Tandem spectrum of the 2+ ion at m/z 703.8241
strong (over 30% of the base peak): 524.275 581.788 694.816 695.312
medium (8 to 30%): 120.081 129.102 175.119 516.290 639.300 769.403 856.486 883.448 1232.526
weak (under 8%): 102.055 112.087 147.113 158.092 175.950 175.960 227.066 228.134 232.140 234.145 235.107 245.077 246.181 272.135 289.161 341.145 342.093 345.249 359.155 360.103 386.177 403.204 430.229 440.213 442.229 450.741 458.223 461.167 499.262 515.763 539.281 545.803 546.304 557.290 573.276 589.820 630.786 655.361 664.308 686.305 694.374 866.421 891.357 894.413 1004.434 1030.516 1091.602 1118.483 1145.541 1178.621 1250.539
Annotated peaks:
mz,ion
175.119,y1
289.161,y2
403.204,y3
516.290,y4
450.741,y7^2
524.275,y8^2
581.788,y9^2
639.300,y10^2
245.077,b2
360.103,b3
891.357,b7
1004.434,b8
1118.483,b9
1232.526,b10
158.092,y1-NH3
272.135,y2-NH3
386.177,y3-NH3
499.262,y4-NH3
655.361,y5-NH3
769.403,y6-NH3
883.448,y7-NH3
442.229,y7-NH3^2
1030.516,y8-NH3
515.763,y8-NH3^2
1145.541,y9-NH3
573.276,y9-NH3^2
630.786,y10-NH3^2
227.066,b2-H2O
342.093,b3-H2O
102.055,a1
694.816,p-H2O^2
695.312,p-NH3^2
228.134,LN internal
112.087,immonium R-NH3
120.081,immonium F
Hits:
#1 EDDFNNRLNNR, probability 0.99
Matched intensity: 80%
Cleavages seen: 8 of 10
Organism: Homo sapiens
Stretches of unproven order: N5-R7

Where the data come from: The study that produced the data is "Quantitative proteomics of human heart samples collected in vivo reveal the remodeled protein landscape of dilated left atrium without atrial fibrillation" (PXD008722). Sample origin: Homo sapiens. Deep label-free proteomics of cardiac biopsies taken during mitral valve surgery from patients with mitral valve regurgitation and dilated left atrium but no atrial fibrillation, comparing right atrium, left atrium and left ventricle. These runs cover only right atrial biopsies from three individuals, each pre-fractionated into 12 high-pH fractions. Digestion was done with trypsin. The measurements used Q Exactive as the mass spectrometer and HCD for fragmentation.